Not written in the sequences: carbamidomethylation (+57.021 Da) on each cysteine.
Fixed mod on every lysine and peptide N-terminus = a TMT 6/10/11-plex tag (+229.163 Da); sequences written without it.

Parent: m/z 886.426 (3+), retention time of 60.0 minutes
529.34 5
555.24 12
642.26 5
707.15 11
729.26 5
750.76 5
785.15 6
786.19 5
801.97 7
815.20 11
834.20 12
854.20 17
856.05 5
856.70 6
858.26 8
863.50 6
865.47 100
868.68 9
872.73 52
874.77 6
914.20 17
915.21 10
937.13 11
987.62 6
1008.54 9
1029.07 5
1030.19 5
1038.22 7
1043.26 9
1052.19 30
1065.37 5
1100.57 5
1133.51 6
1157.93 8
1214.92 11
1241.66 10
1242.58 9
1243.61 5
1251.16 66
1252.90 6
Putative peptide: NNALSYYKSEDETEYGCR (confidence 0.99)
Modified residues: only the fixed ones
Formula: C108[13C]8H175N27[15N]2O40S
Monoisotopic mass: 2656.2481 Da
Matched intensity: 41%
Protein: Ceramide transfer protein (CERT1, Q9Y5P4)
Order not fixed by the main ion series: N1-N2, A3-L4, S9-E10, G16-R18
Matched peaks: {"555.24": "y4", "785.15": "y6", "914.20": "y7", "801.97": "y11(2+)", "1008.54": "y14(2+)", "1100.57": "y16(2+)", "642.26": "b4", "729.26": "b5", "707.15": "b8(2+)", "815.20": "b10(2+)", "872.73": "b11(2+)", "937.13": "b12(2+)", "987.62": "b13(2+)", "1052.19": "b14(2+)", "1133.51": "b15(2+)", "863.50": "b11-18(2+)", "1043.26": "b14-18(2+) or b14-17(2+)", "915.21": "y7 M+1"}

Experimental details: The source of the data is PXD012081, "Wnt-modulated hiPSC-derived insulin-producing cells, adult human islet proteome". Derived from Homo sapiens. Sample details: run type: fraction series; material: hiPSC-derived pancreatic endocrine cells and adult pancreatic islets (mixed in TMT pool); extract: basic pH reversed-phase peptide fraction. Enzymatic digestion was performed using trypsin. Instrument and fragmentation method: Orbitrap Fusion, CID. Fragments were measured at unit resolution, so match them within 0.5 m/z.